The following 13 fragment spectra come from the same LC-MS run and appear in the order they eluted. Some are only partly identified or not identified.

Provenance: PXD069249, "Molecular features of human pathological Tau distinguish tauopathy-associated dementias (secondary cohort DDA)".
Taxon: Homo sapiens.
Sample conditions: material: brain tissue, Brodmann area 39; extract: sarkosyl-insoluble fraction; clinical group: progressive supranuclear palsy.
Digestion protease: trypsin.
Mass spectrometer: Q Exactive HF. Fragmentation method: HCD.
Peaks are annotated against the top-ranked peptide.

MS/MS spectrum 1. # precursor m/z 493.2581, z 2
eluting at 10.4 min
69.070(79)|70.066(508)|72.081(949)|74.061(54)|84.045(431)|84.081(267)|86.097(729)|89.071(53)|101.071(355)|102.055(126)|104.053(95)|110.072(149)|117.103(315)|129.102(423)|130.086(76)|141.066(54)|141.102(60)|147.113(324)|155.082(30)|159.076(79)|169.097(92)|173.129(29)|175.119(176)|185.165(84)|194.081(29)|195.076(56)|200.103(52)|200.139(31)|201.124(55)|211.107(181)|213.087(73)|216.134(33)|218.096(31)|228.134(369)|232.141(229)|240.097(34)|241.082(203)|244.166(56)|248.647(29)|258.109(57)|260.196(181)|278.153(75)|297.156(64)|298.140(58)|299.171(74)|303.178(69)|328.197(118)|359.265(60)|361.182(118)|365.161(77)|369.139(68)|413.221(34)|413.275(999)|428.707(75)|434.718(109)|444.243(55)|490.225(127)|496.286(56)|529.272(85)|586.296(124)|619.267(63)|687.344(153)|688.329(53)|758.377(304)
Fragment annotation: 70.07 imm. P | 72.08 imm. V | 74.06 imm. T | 84.05 imm. E-H2O | 101.07 imm. Q | 102.06 imm. E | 175.12 y1 | 200.14 a2 | 211.11 b2-NH3 | 228.13 b2 | 232.14 y2 | 240.10 internal-EAG-H2O | 258.11 internal-EAG | 298.14 internal-PEA | 299.17 b3 | 303.18 y3 | 434.72 y9-H2O²⁺ | 529.27 y5 | 586.30 y6 | 687.34 y7 | 758.38 y8
Rank 1: VQATGPEAGR
Assignment confidence: high

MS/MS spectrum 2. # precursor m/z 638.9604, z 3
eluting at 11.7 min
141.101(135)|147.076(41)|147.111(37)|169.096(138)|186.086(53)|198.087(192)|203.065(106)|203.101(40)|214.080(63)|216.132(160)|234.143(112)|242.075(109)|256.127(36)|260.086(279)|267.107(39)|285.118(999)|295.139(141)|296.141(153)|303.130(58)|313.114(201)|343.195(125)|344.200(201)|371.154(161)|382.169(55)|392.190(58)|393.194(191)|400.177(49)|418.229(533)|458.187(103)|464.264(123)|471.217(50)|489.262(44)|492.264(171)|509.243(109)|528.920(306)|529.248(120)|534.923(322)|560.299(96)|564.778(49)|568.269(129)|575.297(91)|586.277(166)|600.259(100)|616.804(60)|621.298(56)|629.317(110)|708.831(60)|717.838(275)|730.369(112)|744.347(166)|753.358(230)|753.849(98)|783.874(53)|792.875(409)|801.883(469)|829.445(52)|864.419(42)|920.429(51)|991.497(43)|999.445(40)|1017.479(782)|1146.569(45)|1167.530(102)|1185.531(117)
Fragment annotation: none made
Rank 1: unknown

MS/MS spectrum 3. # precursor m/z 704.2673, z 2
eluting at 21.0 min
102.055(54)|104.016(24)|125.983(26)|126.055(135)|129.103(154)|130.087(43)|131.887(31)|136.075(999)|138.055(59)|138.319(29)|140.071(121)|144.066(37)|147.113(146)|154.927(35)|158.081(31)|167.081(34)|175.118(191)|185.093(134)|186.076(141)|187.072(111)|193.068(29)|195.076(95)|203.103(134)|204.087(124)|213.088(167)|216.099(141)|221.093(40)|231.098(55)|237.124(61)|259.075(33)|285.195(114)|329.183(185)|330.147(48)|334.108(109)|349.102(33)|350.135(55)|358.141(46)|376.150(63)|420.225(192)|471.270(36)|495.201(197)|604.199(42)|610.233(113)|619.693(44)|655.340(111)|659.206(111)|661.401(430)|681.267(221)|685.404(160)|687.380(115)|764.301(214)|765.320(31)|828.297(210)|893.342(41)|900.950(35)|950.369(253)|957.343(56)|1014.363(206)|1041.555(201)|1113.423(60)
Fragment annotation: 102.06 a1 | 129.10 y1-H2O | 130.09 y1-NH3 | 136.08 imm. Y | 147.11 y1 | 203.10 a2 | 213.09 b2-H2O | 231.10 b2 | 334.11 internal-GEM(+15.99) | 350.14 internal-YGE | 376.15 b3-H2O | 495.20 y4 | 610.23 y5 | 681.27 y6 | 764.30 y7-CH4SO | 828.30 y7 | 893.34 y8-CH4SO | 950.37 y9-CH4SO | 957.34 y8 | 1014.36 y9 | 1113.42 y10-CH4SO
Rank 1: ETYGEM(+15.99)ADC(+71.04)CAK
Assignment confidence: medium

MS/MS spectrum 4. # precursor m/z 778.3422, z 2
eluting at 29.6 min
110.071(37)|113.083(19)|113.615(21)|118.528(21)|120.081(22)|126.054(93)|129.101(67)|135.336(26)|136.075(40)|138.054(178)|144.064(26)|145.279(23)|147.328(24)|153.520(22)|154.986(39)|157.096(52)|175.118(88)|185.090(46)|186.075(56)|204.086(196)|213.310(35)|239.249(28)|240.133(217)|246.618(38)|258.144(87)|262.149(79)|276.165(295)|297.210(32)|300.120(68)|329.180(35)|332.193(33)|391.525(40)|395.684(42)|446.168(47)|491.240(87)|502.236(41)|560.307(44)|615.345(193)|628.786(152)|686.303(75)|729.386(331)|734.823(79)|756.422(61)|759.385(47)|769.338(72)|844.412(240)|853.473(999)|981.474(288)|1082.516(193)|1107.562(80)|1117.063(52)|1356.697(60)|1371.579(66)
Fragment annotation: 110.07 imm. H | 157.10 a2 | 175.12 y1 | 185.09 b2 | 276.17 y2 | 300.12 b3 | 491.24 y8²⁺ | 615.35 y5 | 628.79 y10²⁺ | 686.30 y11²⁺ | 729.39 y6 | 734.82 y12²⁺ | 769.34 precursor-H2O²⁺ | 844.41 y7 | 981.47 y8 | 1082.52 y9 | 1371.58 y11
Rank 1: SPDC(+71.04)THDNPLETR
Assignment confidence: fairly high

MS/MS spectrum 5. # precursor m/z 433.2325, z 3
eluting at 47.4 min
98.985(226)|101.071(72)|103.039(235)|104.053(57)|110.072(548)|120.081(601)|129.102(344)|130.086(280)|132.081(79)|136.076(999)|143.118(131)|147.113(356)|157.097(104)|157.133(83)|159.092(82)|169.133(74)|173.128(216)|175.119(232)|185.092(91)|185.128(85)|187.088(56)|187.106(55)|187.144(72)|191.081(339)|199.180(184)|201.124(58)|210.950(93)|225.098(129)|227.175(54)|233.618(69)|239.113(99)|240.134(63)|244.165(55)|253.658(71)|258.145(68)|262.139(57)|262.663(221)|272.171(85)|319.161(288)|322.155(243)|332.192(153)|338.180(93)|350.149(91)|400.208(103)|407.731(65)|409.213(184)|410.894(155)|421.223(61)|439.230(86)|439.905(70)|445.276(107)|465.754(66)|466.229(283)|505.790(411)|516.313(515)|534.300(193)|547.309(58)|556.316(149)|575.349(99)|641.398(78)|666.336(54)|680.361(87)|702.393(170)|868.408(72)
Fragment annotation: none made
Rank 1: no peptide assigned

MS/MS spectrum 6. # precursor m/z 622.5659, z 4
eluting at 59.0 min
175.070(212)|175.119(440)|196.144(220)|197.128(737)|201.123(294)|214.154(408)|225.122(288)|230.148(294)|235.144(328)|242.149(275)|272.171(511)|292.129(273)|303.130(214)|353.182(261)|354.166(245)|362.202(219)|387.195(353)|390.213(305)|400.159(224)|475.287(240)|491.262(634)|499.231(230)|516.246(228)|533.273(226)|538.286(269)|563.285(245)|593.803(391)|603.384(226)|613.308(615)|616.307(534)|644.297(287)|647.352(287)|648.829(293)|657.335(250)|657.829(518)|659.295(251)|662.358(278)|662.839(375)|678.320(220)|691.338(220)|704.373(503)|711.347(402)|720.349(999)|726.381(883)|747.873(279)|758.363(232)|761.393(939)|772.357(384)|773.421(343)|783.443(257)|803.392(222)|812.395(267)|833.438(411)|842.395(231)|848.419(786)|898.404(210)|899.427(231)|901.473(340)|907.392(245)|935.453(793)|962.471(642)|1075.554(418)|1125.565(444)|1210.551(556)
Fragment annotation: 230.15 b2 | 390.21 y3 | 491.26 y4 | 613.31 b11²⁺ | 647.35 y6 | 662.84 b12²⁺ | 704.37 y7 | 711.35 b13-H2O²⁺ | 720.35 b13²⁺ | 761.39 y8 | 848.42 y9 | 935.45 y10
Rank 1: KTPVKEPN(+0.98)SENVDISSGGGVTGWK
Assignment confidence: low
Lower-ranked matches: KTPVKEPNSEN(+0.98)VDISSGGGVTGWK (very low)
The doubt is over which residue is modified.

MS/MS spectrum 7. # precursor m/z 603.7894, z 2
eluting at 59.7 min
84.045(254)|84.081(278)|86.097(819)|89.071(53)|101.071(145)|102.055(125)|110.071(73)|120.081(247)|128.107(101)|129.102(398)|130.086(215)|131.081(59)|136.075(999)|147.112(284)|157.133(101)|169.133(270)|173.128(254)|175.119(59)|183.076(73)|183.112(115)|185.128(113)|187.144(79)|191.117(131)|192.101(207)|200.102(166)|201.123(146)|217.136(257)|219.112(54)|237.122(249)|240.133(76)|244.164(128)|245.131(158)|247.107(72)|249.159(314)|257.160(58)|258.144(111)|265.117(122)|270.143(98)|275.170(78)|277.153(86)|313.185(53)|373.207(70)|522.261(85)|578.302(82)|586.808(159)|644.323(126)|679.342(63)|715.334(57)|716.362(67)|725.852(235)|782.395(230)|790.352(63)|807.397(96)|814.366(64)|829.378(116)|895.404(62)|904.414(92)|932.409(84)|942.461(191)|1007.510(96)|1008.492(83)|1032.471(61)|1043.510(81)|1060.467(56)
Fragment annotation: 84.05 imm. Q-NH3 | 84.08 imm. K-NH3 | 86.10 imm. L/I | 101.07 imm. Q | 120.08 imm. F | 129.10 y1-H2O | 130.09 y1-NH3 | 136.08 imm. Y | 147.11 y1 | 237.12 a2 | 247.11 b2-H2O | 257.16 y2-H2O | 258.14 y2-NH3 | 265.12 b2 | 275.17 y2 | 522.26 y9²⁺ | 715.33 y6 | 829.38 y7 | 904.41 a8 | 932.41 b8 | 942.46 y8 | 1032.47 a9 | 1043.51 y9 | 1060.47 b9
Rank 1: YTLNFEAAQK + a sodium ion in place of a proton (+21.982 Da) (site open)
Assignment confidence: fairly high

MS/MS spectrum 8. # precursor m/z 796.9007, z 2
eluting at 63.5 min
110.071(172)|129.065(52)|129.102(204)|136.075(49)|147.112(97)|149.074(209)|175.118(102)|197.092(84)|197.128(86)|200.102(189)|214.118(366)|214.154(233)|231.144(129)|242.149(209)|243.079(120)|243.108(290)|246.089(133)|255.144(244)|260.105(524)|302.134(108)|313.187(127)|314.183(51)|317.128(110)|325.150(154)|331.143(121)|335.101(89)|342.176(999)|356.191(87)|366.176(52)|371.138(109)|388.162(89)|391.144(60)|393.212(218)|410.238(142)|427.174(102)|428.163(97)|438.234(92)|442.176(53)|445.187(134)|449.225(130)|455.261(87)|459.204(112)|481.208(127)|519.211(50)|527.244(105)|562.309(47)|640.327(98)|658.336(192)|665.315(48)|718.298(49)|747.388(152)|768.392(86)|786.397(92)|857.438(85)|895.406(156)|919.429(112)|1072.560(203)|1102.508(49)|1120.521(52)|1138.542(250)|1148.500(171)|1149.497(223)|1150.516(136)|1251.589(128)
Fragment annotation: 129.10 y1-H2O | 147.11 y1 | 197.09 b2-NH3 | 214.12 b2 | 302.13 internal-TEA | 313.19 internal-AIQ | 314.18 a3 | 325.15 b3-NH3 | 335.10 internal-QAC(+31.99) | 342.18 b3 | 356.19 internal-NQI | 438.23 b4-NH3 | 455.26 b4 | 481.21 y4 | 895.41 y8 | 1120.52 y11-H2O | 1138.54 y11
Rank 1: VNQIGSVTEAIQAC(+31.99)K
Assignment confidence: very low

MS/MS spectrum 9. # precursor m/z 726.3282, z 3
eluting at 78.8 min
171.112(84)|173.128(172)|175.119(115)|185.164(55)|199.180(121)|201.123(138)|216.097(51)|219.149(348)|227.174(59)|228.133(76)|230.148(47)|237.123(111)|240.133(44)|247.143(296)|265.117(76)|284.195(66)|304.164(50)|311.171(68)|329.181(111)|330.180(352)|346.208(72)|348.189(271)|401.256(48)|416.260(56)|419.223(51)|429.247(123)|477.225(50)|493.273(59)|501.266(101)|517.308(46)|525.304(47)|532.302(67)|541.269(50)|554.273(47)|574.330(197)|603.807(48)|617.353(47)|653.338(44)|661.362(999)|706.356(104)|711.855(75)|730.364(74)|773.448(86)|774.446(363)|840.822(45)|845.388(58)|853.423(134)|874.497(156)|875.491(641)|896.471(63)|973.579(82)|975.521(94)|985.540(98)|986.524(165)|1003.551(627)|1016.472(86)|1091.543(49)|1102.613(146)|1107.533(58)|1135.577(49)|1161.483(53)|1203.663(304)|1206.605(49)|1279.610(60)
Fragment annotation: 311.17 b3-H2O | 329.18 b3 | 330.18 y3-H2O | 348.19 y3 | 419.22 y4 | 532.30 y5 | 706.36 y6 | 853.42 y7 | 1016.47 y8 | 1161.48 b11
Rank 1: ITNVSEEDSGEYFC(+71.04)LASNK
Assignment confidence: low

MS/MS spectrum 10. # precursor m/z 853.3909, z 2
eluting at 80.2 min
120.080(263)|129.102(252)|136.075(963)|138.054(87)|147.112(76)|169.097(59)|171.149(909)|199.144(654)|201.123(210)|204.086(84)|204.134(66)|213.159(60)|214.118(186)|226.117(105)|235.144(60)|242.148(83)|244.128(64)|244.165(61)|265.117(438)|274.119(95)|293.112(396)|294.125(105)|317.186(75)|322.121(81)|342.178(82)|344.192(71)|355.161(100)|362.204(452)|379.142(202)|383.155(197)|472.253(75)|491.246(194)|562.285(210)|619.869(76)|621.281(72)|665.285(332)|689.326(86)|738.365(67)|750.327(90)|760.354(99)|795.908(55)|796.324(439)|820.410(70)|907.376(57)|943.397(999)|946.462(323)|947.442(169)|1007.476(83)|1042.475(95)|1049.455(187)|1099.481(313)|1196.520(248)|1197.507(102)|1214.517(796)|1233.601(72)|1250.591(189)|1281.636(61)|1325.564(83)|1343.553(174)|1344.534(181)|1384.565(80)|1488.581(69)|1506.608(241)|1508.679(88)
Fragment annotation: 120.08 imm. F | 129.10 y1-H2O | 136.08 imm. Y | 147.11 y1 | 171.15 a2 | 199.14 b2 | 204.13 y2 | 265.12 internal-YE-CO | 293.11 internal-YE | 344.19 b3-H2O | 362.20 b3 | 491.25 b4 | 562.29 y6 | 665.29 y7 | 796.32 y8 | 943.40 y9 | 1042.48 y10 | 1099.48 y11 | 1196.52 b11-H2O | 1197.51 b11-NH3 | 1214.52 b11 | 1325.56 b12-H2O | 1343.55 b12 | 1488.58 y14-H2O | 1506.61 y14
Rank 1: VVYEN(+0.98)GVFMCAEGTGK selected as M+1
Assignment confidence: fairly high

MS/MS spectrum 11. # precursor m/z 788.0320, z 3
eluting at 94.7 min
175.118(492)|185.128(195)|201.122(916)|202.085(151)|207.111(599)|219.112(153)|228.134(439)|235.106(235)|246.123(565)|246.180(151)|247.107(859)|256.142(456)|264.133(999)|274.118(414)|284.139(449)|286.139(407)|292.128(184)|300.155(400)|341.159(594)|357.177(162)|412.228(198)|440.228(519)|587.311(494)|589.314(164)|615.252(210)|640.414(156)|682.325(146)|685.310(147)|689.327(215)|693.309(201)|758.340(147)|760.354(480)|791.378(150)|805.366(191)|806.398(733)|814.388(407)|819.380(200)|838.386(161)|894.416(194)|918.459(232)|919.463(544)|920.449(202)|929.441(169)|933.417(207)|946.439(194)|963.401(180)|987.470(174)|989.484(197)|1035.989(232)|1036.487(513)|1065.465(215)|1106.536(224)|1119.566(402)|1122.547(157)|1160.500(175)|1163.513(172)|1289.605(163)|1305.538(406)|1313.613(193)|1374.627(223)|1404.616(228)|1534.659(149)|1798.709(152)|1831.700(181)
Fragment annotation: 246.18 y2 | 264.13 a2 | 274.12 b2-H2O | 292.13 b2 | 615.25 b5-NH3 | 682.33 y5 | 758.34 y12-NH3²⁺ | 819.38 y6 | 894.42 y15²⁺ | 933.42 y7 | 987.47 y16²⁺ | 1035.99 y17²⁺ | 1036.49 y17²⁺+i | 1305.54 y10 | 1404.62 y11
Rank 1: QYPWGVVQVENENHC(+71.04)DFVK
Assignment confidence: medium

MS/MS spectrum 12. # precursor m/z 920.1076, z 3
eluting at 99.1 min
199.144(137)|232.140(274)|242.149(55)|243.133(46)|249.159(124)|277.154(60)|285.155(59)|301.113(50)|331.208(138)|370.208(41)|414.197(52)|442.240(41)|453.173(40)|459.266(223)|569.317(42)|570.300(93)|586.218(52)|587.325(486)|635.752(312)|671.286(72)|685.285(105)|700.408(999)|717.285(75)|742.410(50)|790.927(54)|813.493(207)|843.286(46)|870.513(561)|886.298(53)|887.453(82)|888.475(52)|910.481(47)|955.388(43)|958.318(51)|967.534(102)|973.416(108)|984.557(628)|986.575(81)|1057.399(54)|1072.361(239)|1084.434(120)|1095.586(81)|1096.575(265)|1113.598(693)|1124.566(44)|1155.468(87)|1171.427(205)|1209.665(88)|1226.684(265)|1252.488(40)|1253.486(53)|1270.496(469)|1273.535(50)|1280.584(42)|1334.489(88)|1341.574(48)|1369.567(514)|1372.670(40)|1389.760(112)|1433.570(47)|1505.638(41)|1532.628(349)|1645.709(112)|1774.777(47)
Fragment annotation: 199.14 b2 | 232.14 y2 | 242.15 internal-IQ | 243.13 internal-IE | 249.16 internal-YI-CO | 277.15 internal-YI | 285.16 internal-NGI | 301.11 internal-ENG | 331.21 y3 | 370.21 internal-IQQ | 414.20 internal-IENG | 442.24 y4-NH3 | 453.17 internal-HEAD | 459.27 y4 | 570.30 y5-NH3 | 587.33 y5 | 635.75 b11²⁺ | 685.29 b12²⁺ | 700.41 y6 | 717.29 b6 | 813.49 y7 | 870.51 y8 | 955.39 b8 | 967.53 y9-NH3 | 973.42 b17²⁺ | 984.56 y9 | 1084.43 b9 | 1095.59 y10-H2O | 1096.58 y10-NH3 | 1113.60 y10 | 1155.47 b10 | 1209.67 y11-NH3 | 1226.68 y11 | 1252.49 b11-H2O | 1253.49 b11-H2O+i | 1270.50 b11 | 1280.58 y22²⁺ | 1341.57 a12 | 1369.57 b12 | 1532.63 b13 | 1645.71 b14
Rank 1: VVNDDC(+71.04)THEADVYIENGIIQQVGR
Assignment confidence: medium

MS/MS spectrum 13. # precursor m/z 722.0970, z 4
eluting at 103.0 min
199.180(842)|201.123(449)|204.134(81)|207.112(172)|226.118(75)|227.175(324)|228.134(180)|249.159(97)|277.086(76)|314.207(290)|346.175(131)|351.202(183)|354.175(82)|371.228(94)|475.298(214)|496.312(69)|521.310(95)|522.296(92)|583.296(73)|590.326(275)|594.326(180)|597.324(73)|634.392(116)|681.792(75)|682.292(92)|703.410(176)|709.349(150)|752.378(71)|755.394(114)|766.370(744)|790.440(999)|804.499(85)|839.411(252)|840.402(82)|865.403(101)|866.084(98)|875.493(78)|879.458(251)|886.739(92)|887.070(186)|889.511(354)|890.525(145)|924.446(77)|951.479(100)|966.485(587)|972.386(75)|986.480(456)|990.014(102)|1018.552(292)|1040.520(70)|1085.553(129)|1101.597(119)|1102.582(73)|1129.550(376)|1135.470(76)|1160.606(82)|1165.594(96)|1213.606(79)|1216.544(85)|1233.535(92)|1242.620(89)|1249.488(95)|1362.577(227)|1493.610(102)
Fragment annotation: 199.18 a2 | 227.18 b2 | 475.30 y4 | 583.30 y10²⁺ | 590.33 y5 | 703.41 y6 | 790.44 y7 | 886.74 y22³⁺ | 887.07 y22³⁺+i | 889.51 y8 | 1018.55 y9 | 1101.60 y10-CH4SO | 1165.59 y10
Rank 1: LILNYSPRDEEEEMM(+15.99)EVSLDATKR selected as M+1
Assignment confidence: medium
Lower-ranked matches: LILN(+0.98)YSPRDEEEEMM(+15.99)EVSLDATKR (very low)
Deamidation and a 13C precursor both add about 1 Da.